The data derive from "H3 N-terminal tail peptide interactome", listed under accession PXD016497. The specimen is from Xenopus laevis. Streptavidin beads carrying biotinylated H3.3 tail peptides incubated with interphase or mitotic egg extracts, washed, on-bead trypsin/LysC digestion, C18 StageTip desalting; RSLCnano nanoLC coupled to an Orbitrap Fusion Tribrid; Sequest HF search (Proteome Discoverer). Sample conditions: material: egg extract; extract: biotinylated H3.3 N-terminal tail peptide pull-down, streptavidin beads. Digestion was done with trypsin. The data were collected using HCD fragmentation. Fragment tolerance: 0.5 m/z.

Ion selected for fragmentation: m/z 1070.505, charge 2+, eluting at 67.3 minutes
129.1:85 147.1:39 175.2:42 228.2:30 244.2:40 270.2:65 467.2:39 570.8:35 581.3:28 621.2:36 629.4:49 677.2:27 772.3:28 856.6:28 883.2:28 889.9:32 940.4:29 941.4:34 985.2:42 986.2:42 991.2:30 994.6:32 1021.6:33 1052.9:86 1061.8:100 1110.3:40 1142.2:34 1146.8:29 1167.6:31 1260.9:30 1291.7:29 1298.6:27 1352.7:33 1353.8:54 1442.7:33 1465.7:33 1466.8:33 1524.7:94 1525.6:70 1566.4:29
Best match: SSLLTNPESTVAGFDSETER (90%)
Chemical formula: C89H142N24O37 | Calculated monoisotopic mass: 2138.9968 Da | Matched intensity: 30% | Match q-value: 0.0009 | Protein match: IQ domain-containing protein C (XELAEV_18012550mg, A0A974DNB7) | Residues: 133-152 | Protein's organism: Xenopus laevis | Observed mass: 2138.995 Da
Ion assignments: [(147.1, "a2"), (175.2, "y1"), (270.2, "b3-H2O"), (621.2, "y5"), (940.4, "y8"), (1061.8, "prec-H2O^2"), (1298.6, "y12"), (1524.7, "y14"), (1525.6, "y14 iso1")]